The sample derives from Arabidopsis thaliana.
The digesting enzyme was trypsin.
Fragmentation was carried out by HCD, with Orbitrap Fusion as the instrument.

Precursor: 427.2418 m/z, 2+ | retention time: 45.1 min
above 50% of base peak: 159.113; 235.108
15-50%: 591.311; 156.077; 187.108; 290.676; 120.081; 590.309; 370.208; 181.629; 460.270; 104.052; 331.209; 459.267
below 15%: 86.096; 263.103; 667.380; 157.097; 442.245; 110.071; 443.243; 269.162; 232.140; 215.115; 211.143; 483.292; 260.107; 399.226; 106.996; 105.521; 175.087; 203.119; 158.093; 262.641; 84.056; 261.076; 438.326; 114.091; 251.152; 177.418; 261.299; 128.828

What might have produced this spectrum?
SVSPITLH
Estimated probability: 99%

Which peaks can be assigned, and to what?
86.096 = Imm-L/I, 110.071 = Imm-H, 156.077 = y1, 159.113 = a2, 187.108 = b2, 251.152 = y2-H2O, 269.162 = y2, 290.676 = y5++, 370.208 = y3, 399.226 = internal-SPIT, 483.292 = y4, 667.380 = y6

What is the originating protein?
AP3-complex subunit beta-A (AP3BA, Q9M2T1), residues 545 to 552; it is shared, with other genes numbering 3.

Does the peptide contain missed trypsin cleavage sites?
Count: 0.